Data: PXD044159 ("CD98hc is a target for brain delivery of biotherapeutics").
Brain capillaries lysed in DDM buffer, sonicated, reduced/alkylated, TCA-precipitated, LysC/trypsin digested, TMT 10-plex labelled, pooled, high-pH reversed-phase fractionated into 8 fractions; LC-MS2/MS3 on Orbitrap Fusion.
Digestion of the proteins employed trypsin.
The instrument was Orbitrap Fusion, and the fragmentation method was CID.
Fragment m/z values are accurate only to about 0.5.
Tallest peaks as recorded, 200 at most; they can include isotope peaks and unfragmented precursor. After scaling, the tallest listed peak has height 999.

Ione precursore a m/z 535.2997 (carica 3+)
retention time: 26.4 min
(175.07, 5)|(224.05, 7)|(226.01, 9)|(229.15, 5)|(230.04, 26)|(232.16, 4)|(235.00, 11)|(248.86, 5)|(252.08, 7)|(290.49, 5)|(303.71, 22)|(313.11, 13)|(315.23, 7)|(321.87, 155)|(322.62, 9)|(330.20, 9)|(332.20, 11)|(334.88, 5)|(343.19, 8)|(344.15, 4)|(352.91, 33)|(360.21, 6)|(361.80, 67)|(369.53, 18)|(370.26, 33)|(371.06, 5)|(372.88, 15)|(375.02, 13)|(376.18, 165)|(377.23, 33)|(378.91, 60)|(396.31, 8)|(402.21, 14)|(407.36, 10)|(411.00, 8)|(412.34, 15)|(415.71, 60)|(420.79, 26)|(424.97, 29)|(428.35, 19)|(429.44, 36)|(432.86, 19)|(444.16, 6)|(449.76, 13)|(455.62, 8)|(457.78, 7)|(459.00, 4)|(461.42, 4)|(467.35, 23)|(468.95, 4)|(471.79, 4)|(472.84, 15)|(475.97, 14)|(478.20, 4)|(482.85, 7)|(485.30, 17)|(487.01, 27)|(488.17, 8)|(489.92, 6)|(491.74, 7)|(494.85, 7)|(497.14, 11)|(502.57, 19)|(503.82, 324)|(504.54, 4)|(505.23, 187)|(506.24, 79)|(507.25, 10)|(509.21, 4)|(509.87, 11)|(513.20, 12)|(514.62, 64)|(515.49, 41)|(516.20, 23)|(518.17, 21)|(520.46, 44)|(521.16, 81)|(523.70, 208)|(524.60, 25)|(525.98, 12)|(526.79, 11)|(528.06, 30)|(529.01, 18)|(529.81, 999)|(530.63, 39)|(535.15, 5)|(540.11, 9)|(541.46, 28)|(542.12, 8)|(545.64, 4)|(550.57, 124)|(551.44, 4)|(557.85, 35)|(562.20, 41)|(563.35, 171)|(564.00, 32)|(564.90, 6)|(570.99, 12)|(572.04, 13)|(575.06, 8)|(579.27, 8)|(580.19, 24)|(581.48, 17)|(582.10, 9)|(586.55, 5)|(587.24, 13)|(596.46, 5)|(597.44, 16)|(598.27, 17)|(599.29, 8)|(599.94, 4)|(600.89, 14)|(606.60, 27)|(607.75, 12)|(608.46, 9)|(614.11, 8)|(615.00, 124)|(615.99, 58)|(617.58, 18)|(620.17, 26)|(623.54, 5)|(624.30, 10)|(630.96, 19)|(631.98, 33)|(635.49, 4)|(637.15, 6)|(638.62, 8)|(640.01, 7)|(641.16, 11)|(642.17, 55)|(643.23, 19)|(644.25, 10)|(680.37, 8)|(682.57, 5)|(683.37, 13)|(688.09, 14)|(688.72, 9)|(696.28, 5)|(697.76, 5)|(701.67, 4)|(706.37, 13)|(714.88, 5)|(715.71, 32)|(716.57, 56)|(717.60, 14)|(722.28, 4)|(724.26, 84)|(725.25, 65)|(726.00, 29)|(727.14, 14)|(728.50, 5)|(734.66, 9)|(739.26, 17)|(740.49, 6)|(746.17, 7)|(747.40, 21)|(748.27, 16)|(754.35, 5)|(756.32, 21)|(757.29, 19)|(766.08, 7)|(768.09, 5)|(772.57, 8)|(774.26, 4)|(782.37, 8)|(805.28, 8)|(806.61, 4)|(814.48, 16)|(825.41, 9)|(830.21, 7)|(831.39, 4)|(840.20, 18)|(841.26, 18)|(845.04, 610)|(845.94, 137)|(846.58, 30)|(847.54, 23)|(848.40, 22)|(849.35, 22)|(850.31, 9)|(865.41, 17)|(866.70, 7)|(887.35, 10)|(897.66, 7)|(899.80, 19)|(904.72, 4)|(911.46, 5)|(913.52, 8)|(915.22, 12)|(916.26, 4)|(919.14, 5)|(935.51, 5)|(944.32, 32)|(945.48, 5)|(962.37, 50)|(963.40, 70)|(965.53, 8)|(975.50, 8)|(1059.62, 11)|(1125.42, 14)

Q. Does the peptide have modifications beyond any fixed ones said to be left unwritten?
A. Yes. What should be reported: a TMT 6/10/11-plex tag on the N-terminus and a TMT 6/10/11-plex tag on K10.

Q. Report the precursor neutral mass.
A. In daltons, 1602.877, from (m/z − 1.00728) × 3.

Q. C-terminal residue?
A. The residue is lysine (K).

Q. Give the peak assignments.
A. 505.23 y2 | 376.18 y1 | 321.87 y3++ | 550.57 b8++ | 615.00 b9++ | 506.24 y2 isotope | 642.17 y3 | 962.37 b7 | 377.23 y1 isotope | 747.40 b5 | 756.32 y4 | 643.23 y3 isotope

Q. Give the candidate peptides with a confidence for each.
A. [+229.1629]-LATTMTNHEK[+229.1629]
Probability correct: 0.99

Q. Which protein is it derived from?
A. Broad substrate specificity ATP-binding cassette transporter ABCG2 (ABCG2, Q9UNQ0), residues 148 to 157.

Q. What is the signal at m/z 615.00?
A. The peak at m/z 615.00 is the ion b9++, which here means the first 9 residues (LATTMTNHE), charge 2+.

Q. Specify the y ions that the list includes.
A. y1, y2, y3 and y4.

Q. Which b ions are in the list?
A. b5, b7, b8 and b9.